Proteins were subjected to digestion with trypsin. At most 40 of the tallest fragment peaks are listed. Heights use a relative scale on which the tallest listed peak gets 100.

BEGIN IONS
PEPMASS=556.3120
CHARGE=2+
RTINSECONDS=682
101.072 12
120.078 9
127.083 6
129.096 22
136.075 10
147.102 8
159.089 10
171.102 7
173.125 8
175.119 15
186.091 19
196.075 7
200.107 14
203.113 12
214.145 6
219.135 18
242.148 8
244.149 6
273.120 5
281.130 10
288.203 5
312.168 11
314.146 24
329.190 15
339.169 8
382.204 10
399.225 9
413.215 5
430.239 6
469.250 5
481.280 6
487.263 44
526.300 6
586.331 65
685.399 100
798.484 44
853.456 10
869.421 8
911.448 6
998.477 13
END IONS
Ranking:
* GGAQIVVGTPGR (confident)
Mods: none
Elemental formula: C47H82N16O15
Monoisotopic mass: 1110.6146 Da
Share of listed intensity explained: 59%
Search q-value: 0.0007
Observed mass: 1110.609 Da
Order not fixed by the main ion series: G1-Q4, P10-G11
Peaks accounted for: {"Q immonium": 101.072, "y1": 175.119, "int QI": 242.148, "y3-NH3": 312.168, "b4": 314.146, "y3": 329.190, "y4-NH3": 413.215, "y4": 430.239, "y5-H2O": 469.250, "y5": 487.263, "b6": 526.300, "y6": 586.331, "y7": 685.399, "y8": 798.484}